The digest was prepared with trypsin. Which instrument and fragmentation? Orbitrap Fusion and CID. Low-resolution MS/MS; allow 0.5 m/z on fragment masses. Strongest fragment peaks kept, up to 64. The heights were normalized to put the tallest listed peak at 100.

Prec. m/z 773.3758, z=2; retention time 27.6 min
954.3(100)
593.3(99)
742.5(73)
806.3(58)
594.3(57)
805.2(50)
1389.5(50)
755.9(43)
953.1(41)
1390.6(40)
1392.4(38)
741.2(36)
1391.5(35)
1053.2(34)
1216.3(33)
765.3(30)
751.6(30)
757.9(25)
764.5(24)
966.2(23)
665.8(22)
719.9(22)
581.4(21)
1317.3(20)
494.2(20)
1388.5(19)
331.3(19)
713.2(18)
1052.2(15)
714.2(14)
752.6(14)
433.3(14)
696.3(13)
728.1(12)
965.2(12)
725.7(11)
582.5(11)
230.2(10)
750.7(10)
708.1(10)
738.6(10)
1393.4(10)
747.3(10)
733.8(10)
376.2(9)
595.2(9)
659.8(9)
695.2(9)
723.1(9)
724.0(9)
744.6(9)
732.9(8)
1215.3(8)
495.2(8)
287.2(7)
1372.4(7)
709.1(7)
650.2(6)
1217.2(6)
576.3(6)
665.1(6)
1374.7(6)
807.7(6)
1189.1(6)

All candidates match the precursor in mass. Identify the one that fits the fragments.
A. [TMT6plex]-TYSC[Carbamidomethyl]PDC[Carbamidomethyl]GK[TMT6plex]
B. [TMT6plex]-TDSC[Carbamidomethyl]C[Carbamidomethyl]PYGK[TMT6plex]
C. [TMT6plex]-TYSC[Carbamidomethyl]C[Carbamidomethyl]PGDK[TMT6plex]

Answer: A, [TMT6plex]-TYSC[Carbamidomethyl]PDC[Carbamidomethyl]GK[TMT6plex]. A count of matched b and y ions gives 13 for A, 4 for B and 9 for C.

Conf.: very strong, 99%
Fragment ions: y1 = 376.2 | y2 = 433.3 | y3 = 593.3 | y4 = 708.1 | y5 = 805.2 | y6 = 965.2 | y7 = 1052.2 | y8 = 1215.3 | b1 = 331.3 | b2 = 494.2 | b3 = 581.4 | b4 = 741.2 | b6 = 953.1 | y3-NH3 = 576.3 | b4-H2O = 723.1 | p-H2O++ = 764.5 | p-NH3++ = 765.3 | b2 M+1 = 495.2